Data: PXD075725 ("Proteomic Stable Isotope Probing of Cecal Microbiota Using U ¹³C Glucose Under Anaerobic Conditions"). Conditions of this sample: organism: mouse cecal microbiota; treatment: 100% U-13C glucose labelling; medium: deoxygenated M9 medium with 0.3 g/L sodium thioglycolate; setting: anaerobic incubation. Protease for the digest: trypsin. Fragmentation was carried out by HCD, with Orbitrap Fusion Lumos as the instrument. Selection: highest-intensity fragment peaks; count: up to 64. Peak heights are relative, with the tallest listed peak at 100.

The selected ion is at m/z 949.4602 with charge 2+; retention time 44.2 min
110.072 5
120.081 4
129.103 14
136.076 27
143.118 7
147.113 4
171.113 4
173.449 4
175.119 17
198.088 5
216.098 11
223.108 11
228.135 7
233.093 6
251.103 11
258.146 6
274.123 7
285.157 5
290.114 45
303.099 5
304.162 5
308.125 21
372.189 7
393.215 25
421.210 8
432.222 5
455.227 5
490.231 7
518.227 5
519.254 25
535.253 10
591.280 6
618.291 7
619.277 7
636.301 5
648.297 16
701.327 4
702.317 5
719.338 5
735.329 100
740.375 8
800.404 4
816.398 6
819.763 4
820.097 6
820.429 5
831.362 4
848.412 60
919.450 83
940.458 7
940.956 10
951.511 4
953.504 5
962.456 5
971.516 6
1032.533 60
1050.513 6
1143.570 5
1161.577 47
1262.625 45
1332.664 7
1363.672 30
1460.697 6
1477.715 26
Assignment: YSGLNTTELAISESQER
Assignment confidence: 99%
Other contenders: none found
Mods: none
Calculated monoisotopic mass: 1896.9065 Da
Share of listed intensity explained: 86%
Bond coverage: 15 of 16
Neutral mass: 1896.906 Da
Residues whose order the peaks leave open: Y1-S2
Fragment ions: 175.12 is y1 | 304.16 is y2 | 432.22 is y3 | 519.25 is y4 | 648.30 is y5 | 735.33 is y6 | 848.41 is y7 | 919.45 is y8 | 1032.53 is y9 | 1161.58 is y10 | 1262.63 is y11 | 1363.67 is y12 | 1477.72 is y13 | 251.10 is b2 | 308.13 is b3 | 421.21 is b4 | 535.25 is b5 | 636.30 is b6 | 1050.51 is b10 | 1143.57 is y10-H2O | 1460.70 is y13-NH3 | 233.09 is b2-H2O | 290.11 is b3-H2O | 518.23 is b5-NH3 | 618.29 is b6-H2O | 619.28 is b6-NH3 | 719.34 is b7-H2O | 962.46 is b9-NH3 | 223.11 is a2 | 393.22 is a4 | 940.46 is precursor-H2O(2+) | 940.96 is precursor-NH3(2+) | 143.12 is int(GL-CO) | 171.11 is int(GL) | 198.09 is int(NT-H2O) | 216.10 is int(NT) | 228.14 is int(LN) | 258.15 is int(SGL) | 285.16 is int(GLN) | 372.19 is int(SGLN) | 136.08 is Imm-Y